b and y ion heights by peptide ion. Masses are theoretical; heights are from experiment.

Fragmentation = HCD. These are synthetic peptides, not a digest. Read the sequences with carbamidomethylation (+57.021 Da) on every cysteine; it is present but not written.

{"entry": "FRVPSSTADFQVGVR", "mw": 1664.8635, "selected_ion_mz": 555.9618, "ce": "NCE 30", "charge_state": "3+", "peak_list": {"175.1190": [48, "y1"],"274.1874": [4, "y2"],"304.1768": [13, "b2"],"331.2088": [76, "y3"],"353.2057": [4, "y6++"],"388.2085": [19, "b7++"],"403.2452": [23, "b3"],"430.2773": [96, "y4"],"481.2405": [19, "b9++"],"554.7747": [4, "b10++"],"558.3358": [88, "y5"],"587.3300": [59, "b5"],"618.8040": [4, "b11++"],"674.3621": [30, "b6"],"705.4042": [67, "y6"],"775.4097": [34, "b7"],"820.4312": [100, "y7"],"846.4468": [16, "b8"],"891.4683": [46, "y8"],"961.4738": [70, "b9"],"1108.5422": [6, "b10"],"1236.6007": [4, "b11"]}}

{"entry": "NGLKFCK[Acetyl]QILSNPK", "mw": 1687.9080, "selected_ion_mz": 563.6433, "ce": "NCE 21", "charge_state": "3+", "peak_list": {"147.1128": [1, "y1"],"172.0717": [10, "b2"],"244.1656": [10, "y2"],"285.1557": [13, "b3"],"336.2080": [5, "y6++"],"358.2085": [5, "y3"],"400.2372": [10, "y7++"],"413.2507": [1, "b4"],"445.2405": [29, "y4"],"445.7313": [13, "b7++"],"485.2900": [6, "y8++"],"509.7606": [50, "b8++"],"558.3246": [100, "y5"],"560.3191": [4, "b5"],"565.3054": [3, "y9++"],"566.3026": [24, "b9++"],"622.8446": [4, "b10++"],"638.8395": [10, "y10++"],"671.4086": [58, "y6"],"702.8870": [34, "y11++"],"720.3497": [8, "b6"],"759.4291": [16, "y12++"],"787.9398": [18, "y13++"],"799.4672": [23, "y7"],"890.4553": [9, "b7"],"1018.5139": [10, "b8"],"1131.5979": [1, "b9"]}}

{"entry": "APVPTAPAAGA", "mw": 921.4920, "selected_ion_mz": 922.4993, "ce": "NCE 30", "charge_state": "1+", "peak_list": {"169.0972": [15, "b2"],"218.1135": [3, "y3"],"268.1656": [13, "b3"],"289.1506": [3, "y4"],"365.2183": [6, "b4"],"386.2034": [100, "y5"],"457.2405": [24, "y6"],"466.2660": [12, "b5"],"537.3031": [36, "b6"],"655.3409": [83, "y8"],"705.3930": [5, "b8"],"754.4094": [3, "y9"],"776.4301": [9, "b9"],"833.4516": [3, "b10"],"851.4622": [3, "y10"]}}

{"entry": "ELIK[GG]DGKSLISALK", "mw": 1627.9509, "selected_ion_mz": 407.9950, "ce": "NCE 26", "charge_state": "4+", "peak_list": {"147.1128": [17, "y1"],"209.6366": [7, "y4++"],"243.1339": [8, "b2"],"260.1969": [18, "y2"],"266.1787": [2, "y5++"],"331.2340": [14, "y3"],"418.2660": [100, "y4"],"425.2540": [9, "y11+++"],"430.2842": [2, "y8++"],"458.7949": [10, "y9++"],"462.9487": [9, "y12+++"],"493.2693": [1, "b8++"],"500.6434": [1, "y13+++"],"516.3084": [19, "y10++"],"531.3501": [10, "y5"],"549.8113": [2, "b9++"],"637.3774": [4, "y11++"],"644.4341": [2, "y6"],"731.4662": [6, "y7"],"985.5313": [1, "b8"]}}

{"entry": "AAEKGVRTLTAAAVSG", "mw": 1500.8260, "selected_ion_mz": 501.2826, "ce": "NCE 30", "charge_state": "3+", "peak_list": {"143.0815": [6, "b2"],"163.0713": [72, "y2"],"262.1397": [2, "y3"],"272.1241": [3, "b3"],"400.2191": [1, "b4"],"457.2405": [1, "b5"],"463.7745": [2, "b9++"],"514.2984": [10, "b10++"],"549.8170": [31, "b11++"],"556.3090": [3, "b6"],"585.3355": [77, "b12++"],"620.8541": [100, "b13++"],"670.3882": [9, "b14++"],"712.4100": [1, "b7"],"926.5418": [1, "b9"],"1027.5895": [2, "b10"],"1098.6266": [4, "b11"],"1169.6637": [3, "b12"],"1240.7008": [11, "b13"]}}

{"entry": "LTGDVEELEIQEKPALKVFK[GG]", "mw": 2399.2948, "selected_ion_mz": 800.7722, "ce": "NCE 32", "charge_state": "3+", "peak_list": {"131.0815": [2, "y1++"],"215.1390": [59, "b2"],"254.1499": [15, "y3++"],"261.1557": [43, "y1"],"387.1874": [29, "b4"],"408.2242": [76, "y2"],"458.7844": [2, "y7++"],"486.2558": [8, "b5"],"507.2926": [25, "y3"],"522.8318": [3, "y8++"],"615.2985": [9, "b6"],"635.3875": [26, "y4"],"651.3824": [6, "y10++"],"707.9244": [16, "y11++"],"744.3410": [9, "b7"],"748.4716": [12, "y5"],"819.5087": [5, "y6"],"828.9878": [26, "y13++"],"857.4251": [5, "b8"],"893.5091": [27, "y14++"],"916.5615": [100, "y7"],"958.0304": [51, "y15++"],"986.4677": [6, "b9"],"1007.5646": [23, "y16++"],"1044.6564": [25, "y8"],"1065.0781": [10, "y17++"],"1093.5887": [52, "y18++"],"1144.1127": [21, "y19++"],"1173.6990": [19, "y9"],"1301.7576": [21, "y10"],"1414.8417": [16, "y11"],"1543.8843": [13, "y12"]}}

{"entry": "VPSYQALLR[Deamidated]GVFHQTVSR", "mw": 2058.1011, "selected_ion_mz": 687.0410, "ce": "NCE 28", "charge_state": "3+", "peak_list": {"175.1190": [6, "y1"],"197.1284": [39, "b2"],"262.1510": [9, "y2"],"284.1605": [18, "b3"],"361.2194": [6, "y3"],"364.1959": [24, "y6++"],"437.7301": [21, "y7++"],"447.2238": [12, "b4"],"462.2671": [18, "y4"],"487.2643": [6, "y8++"],"515.7751": [100, "y9++"],"543.8007": [6, "b10++"],"575.2824": [15, "b5"],"590.3256": [39, "y5"],"594.3176": [21, "y10++"],"646.3195": [12, "b6"],"650.8597": [33, "y11++"],"707.4017": [30, "y12++"],"727.3846": [39, "y6"],"735.3986": [6, "b13++"],"742.9202": [58, "y13++"],"759.4036": [15, "b7"],"799.4279": [6, "b14++"],"806.9495": [42, "y14++"],"872.4876": [15, "b8"],"874.4530": [42, "y7"],"888.4812": [45, "y15++"],"931.9972": [82, "y16++"],"973.5214": [9, "y8"],"980.5236": [21, "y17++"],"1030.5428": [97, "y9"],"1086.5942": [3, "b10"],"1187.6279": [12, "y10"],"1300.7120": [6, "y11"]}}

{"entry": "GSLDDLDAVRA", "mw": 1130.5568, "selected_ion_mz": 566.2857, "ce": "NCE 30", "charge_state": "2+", "peak_list": {"145.0608": [11, "b2"],"246.1561": [19, "y2"],"258.1448": [5, "b3"],"345.2245": [11, "y3"],"373.1718": [11, "b4"],"416.2616": [32, "y4"],"488.1987": [6, "b5"],"494.2589": [5, "y9++"],"531.2885": [71, "y5"],"601.2828": [3, "b6"],"644.3726": [39, "y6"],"759.3995": [59, "y7"],"874.4265": [100, "y8"],"987.5106": [13, "y9"]}}

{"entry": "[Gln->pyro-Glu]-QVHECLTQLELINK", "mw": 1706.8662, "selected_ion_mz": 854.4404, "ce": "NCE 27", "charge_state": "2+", "peak_list": {"147.1128": [20, "y1"],"261.1557": [100, "y2"],"348.1666": [62, "b3"],"374.2398": [41, "y3"],"477.2092": [50, "b4"],"487.3239": [37, "y4"],"490.2187": [3, "b8++"],"546.7607": [16, "b9++"],"611.2820": [20, "b10++"],"616.3665": [20, "y5"],"637.2399": [35, "b5"],"667.8241": [7, "b11++"],"729.4505": [18, "y6"],"749.3901": [61, "y12++"],"750.3239": [35, "b6"],"851.3716": [19, "b7"],"857.5091": [14, "y7"],"958.5568": [35, "y8"],"979.4302": [35, "b8"],"1071.6409": [16, "y9"],"1092.5143": [31, "b9"],"1221.5569": [61, "b10"],"1231.6715": [36, "y10"],"1334.6409": [46, "b11"],"1360.7141": [26, "y11"],"1447.7250": [22, "b12"],"1561.7679": [4, "b13"]}}

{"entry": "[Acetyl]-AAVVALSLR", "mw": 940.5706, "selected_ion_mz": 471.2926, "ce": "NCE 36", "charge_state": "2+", "peak_list": {"175.1190": [17, "y1"],"185.0921": [33, "b2"],"284.1605": [43, "b3"],"288.2030": [5, "y2"],"375.2350": [14, "y3"],"383.2289": [14, "b4"],"454.2660": [3, "b5"],"488.3191": [25, "y4"],"559.3562": [73, "y5"],"658.4246": [100, "y6"],"757.4930": [10, "y7"],"828.5302": [3, "y8"]}}

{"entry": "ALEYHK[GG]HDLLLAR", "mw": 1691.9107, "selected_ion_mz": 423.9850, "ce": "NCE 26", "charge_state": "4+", "peak_list": {"175.1190": [8, "y1"],"180.1237": [2, "y3++"],"185.1284": [18, "b2"],"246.1561": [22, "y2"],"359.2401": [55, "y3"],"406.2352": [8, "y9+++"],"419.2507": [4, "y7++"],"460.5896": [19, "y10+++"],"472.3242": [30, "y4"],"503.6038": [83, "y11+++"],"540.3196": [6, "y8++"],"541.2985": [100, "y12+++"],"554.7621": [9, "b8++"],"585.4083": [13, "y5"],"608.8491": [15, "y9++"],"611.3042": [13, "b9++"],"667.8462": [11, "b10++"],"690.3807": [20, "y10++"],"700.4352": [10, "y6"],"754.9020": [8, "y11++"]}}

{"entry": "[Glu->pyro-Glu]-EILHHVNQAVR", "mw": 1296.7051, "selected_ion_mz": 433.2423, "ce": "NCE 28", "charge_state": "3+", "peak_list": {"175.1190": [27, "y1"],"225.1234": [5, "b2"],"274.1874": [30, "y2"],"294.1666": [5, "y5++"],"306.6663": [20, "b5++"],"338.2074": [2, "b3"],"343.7008": [3, "y6++"],"345.2245": [64, "y3"],"356.2005": [11, "b6++"],"412.2303": [63, "y7++"],"413.2219": [55, "b7++"],"473.2831": [58, "y4"],"475.2664": [30, "b4"],"477.2512": [31, "b8++"],"480.7597": [100, "y8++"],"512.7698": [8, "b9++"],"537.3018": [31, "y9++"],"587.3260": [81, "y5"],"612.3253": [80, "b5"],"686.3944": [26, "y6"],"711.3937": [12, "b6"],"823.4533": [20, "y7"],"825.4366": [13, "b7"]}}

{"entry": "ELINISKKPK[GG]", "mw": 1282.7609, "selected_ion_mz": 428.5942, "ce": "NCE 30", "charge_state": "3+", "peak_list": {"243.1339": [6, "b2"],"261.1557": [9, "y1"],"351.2189": [25, "y5++"],"358.2085": [68, "y2"],"407.7609": [38, "y6++"],"464.7823": [100, "y7++"],"470.2609": [9, "b4"],"486.3035": [20, "y3"],"521.3244": [83, "y8++"],"577.8664": [5, "y9++"],"614.3984": [16, "y4"],"701.4304": [85, "y5"],"814.5145": [25, "y6"],"928.5574": [6, "y7"]}}

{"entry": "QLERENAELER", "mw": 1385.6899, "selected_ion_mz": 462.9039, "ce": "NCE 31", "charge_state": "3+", "peak_list": {"175.1190": [56, "y1"],"209.1264": [5, "y3++"],"242.1499": [3, "b2"],"304.1616": [33, "y2"],"417.2456": [100, "y3"],"508.7596": [27, "y8++"],"546.2882": [53, "y4"],"573.2809": [88, "y9++"],"617.3253": [22, "y5"],"629.8229": [37, "y10++"],"656.3362": [4, "b5"],"731.3682": [8, "y6"],"860.4108": [4, "y7"]}}